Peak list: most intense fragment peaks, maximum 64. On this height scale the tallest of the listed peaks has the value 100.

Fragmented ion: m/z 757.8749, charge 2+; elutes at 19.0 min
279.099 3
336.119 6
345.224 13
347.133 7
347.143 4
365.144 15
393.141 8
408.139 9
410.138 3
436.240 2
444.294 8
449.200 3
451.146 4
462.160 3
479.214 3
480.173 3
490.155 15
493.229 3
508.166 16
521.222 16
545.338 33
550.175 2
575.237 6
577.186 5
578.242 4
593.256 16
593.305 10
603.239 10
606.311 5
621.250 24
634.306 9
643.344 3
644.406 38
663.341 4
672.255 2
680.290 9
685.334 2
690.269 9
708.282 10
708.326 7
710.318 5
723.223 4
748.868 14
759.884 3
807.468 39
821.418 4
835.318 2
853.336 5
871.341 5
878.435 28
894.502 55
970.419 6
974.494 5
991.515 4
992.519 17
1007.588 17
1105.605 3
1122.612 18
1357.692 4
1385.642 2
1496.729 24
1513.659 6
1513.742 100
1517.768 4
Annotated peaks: y8 (894.502), y7 (807.468), y6 (644.406), y5 (545.338), b6 (621.250), y10 (1122.612), y9 (1007.588), b5 (508.166), a6 (593.256), a4 (365.144), b5-H2O (490.155), parent-H2O(2+) (748.868), y3 (345.224), b6-H2O (603.239), b7 (708.282), a7 (680.290), b7-H2O (690.269), b4 (393.141), y4 (444.294), b9 (970.419), int DGY (336.119), b8-H2O (853.336), b8 (871.341), y12-NH3(2+) (663.341), int DGYD (451.146), int YDLS (479.214), y10-NH3 (1105.605), y11(2+) (643.344), a5 (480.173), int GYDL (449.200)
What it could be:
#1 GDGYDLSYVTVAVR (almost certain)
Mods: none; Elemental formula: C67H103N17O23; Error: -4.0 ppm; Backbone bonds with an ion: 9 of 13; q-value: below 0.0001; Taxon: Akkermansia muciniphila; Order not fixed by the main ion series: G1-G3, A12-R14
Probable second peptide in the scan: YDEILGLDGTPYR [z=2] - b2 (279.099), b3 (408.139), b4 (521.222), y5 (593.305), b5 (634.306), y6 (708.326), y7 (821.418), y8 (878.435), y9 (991.515)

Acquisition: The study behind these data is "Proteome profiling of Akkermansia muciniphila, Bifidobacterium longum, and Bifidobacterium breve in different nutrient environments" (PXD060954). The sample analysed here came from Akkermansia muciniphila ATCC BAA-835. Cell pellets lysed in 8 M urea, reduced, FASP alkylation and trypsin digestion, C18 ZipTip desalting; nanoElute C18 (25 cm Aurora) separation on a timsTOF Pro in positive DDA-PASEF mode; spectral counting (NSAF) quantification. Recorded for this sample: strain: ATCC BAA-835; treatment: monoculture; medium: BHI base medium; material: cell pellet; time: 24 h. Peptides were produced with trypsin as the protease. Source instrument: timsTOF Pro.